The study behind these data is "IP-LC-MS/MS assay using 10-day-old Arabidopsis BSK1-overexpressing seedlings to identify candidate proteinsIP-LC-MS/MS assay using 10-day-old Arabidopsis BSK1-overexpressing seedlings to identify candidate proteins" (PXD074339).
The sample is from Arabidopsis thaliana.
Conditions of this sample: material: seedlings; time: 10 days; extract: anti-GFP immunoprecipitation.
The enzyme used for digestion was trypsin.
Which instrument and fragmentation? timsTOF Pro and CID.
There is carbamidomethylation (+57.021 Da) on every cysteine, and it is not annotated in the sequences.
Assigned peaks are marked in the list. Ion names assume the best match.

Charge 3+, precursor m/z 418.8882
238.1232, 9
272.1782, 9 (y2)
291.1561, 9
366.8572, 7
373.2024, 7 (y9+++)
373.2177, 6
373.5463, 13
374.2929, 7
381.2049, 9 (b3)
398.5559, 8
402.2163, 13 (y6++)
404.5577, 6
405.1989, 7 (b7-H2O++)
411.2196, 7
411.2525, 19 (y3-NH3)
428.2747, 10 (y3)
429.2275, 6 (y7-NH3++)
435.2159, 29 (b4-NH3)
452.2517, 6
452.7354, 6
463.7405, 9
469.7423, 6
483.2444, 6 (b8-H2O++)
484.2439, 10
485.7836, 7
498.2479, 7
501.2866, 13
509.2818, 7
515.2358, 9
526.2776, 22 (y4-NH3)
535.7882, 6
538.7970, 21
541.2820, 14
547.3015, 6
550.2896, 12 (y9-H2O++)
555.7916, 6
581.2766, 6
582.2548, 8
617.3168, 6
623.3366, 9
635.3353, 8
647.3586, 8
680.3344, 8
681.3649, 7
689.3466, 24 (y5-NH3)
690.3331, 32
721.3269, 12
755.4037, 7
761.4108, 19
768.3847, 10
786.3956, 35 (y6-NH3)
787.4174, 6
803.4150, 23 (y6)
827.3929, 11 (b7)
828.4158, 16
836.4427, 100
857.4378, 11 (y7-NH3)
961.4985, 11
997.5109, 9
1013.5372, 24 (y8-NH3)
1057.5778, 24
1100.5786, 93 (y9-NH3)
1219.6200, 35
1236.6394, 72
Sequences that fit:
* HSRAPYDRPR	very likely
Calculated mass: 1253.6378 Da | Precursor error: +4.0 ppm | Bond coverage: 5 of 9 | Order not shown by the fragments: S2-R3, P5-D7, P9-R10